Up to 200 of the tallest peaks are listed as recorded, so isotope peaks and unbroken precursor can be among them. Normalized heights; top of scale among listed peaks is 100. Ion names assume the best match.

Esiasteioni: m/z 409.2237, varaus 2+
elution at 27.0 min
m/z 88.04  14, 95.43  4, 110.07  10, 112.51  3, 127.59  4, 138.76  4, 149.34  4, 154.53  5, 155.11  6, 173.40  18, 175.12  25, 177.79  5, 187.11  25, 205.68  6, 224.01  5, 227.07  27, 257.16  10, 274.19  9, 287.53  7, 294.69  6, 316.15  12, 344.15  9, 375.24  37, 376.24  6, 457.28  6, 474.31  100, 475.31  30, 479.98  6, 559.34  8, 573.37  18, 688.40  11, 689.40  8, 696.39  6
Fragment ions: 175.12 -> y1 +R, 274.19 -> y2 +V, 375.24 -> y3 +T, 474.31 -> y4 +V, 573.37 -> y5 +V, 688.40 -> y6 +D, 344.15 -> b3 +(ac)-SDV, 257.16 -> y2-NH3, 457.28 -> y4-NH3, 227.07 -> b2-H2O, 316.15 -> a3, 88.04 -> imm. D, 376.24 -> y3+i, 475.31 -> y4+i, 689.40 -> y6+i
Possible identities:
- (ac)-SDVVTVR, 75%
- EDVVTVR, 20%

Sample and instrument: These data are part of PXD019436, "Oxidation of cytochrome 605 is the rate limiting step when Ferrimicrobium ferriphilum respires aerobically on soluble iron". The biological source of the sample is Ferrimicrobium acidiphilum DSM 19497. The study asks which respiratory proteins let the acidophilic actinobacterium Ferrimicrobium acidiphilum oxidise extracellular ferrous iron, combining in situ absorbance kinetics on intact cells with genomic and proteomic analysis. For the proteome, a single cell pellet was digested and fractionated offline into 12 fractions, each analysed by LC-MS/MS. Conditions of this sample: strain: DSM 19497; material: cells. The enzyme used for digestion was trypsin. Instrument used: Orbitrap Fusion. Fragmentation used: HCD.